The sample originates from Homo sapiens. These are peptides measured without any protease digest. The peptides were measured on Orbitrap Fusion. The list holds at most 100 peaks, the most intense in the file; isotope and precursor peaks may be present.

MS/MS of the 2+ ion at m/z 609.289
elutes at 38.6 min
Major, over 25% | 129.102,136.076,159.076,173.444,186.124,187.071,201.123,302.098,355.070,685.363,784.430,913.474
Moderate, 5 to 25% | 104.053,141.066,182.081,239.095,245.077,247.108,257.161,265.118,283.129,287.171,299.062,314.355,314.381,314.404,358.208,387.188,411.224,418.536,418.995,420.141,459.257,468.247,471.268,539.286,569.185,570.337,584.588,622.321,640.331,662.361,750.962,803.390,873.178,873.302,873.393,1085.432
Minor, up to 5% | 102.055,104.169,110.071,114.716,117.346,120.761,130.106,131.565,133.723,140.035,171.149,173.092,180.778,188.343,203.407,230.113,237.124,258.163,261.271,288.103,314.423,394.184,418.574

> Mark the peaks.
102.055 → E immonium
136.076 → Y immonium
159.076 → a2
182.081 → y1
187.071 → b2
230.113 → int TAG
257.161 → int AGK
258.163 → int AGK 13C
265.118 → y2-H2O
283.129 → y2
287.171 → int GKT
302.098 → b3
358.208 → int TAGK
411.224 → y3
468.247 → y4
539.286 → y5
622.321 → y6-H2O
640.331 → y6
803.390 → y7

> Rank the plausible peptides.
1. GEDIYTAGKTY (99%)